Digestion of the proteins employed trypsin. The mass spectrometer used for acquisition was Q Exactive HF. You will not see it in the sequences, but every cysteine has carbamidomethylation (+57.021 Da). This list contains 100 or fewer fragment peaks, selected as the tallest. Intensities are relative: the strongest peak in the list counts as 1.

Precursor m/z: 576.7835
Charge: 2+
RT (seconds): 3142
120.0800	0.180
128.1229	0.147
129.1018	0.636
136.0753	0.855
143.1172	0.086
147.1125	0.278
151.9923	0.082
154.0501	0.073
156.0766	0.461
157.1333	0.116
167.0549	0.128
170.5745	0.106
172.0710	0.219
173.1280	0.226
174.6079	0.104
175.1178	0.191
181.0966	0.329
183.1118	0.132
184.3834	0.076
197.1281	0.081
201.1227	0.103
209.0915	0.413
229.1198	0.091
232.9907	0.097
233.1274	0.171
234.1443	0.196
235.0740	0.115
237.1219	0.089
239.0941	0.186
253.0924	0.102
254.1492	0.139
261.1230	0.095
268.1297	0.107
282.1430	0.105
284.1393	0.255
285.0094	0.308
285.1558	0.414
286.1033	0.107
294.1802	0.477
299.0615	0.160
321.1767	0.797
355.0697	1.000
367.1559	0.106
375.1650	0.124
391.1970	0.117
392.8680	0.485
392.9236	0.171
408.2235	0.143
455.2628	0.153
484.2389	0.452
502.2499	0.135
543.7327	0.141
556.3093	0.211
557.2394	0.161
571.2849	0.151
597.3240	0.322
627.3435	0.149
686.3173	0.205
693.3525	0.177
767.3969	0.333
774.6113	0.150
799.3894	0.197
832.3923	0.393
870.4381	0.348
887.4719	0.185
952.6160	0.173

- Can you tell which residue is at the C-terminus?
  K = lysine.

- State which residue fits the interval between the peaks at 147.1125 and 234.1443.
  A difference of 87.0318 is observed; it matches serine (S), residue mass 87.0320.

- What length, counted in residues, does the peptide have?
  It has 10 residues.

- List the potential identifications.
  [Gln->pyro-Glu]-QPISM[Oxidation]IYSSK
How sure: 99%
Also possible: none

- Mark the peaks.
  129.1018 y1-H2O, 136.0753 immonium Y, 147.1125 y1, 181.0966 a2, 209.0915 b2, 234.1443 y2, 294.1802 a3, 321.1767 y3, 391.1970 b4-H2O, 484.2389 y4, 597.3240 y5, 767.3969 y7-CH4SO, 832.3923 b7

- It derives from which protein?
  Integrin beta (beta-Int1, E7BBC0), residues 705 to 714 (shared; other genes: 1).

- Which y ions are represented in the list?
  y1, y2, y3, y4 and y5.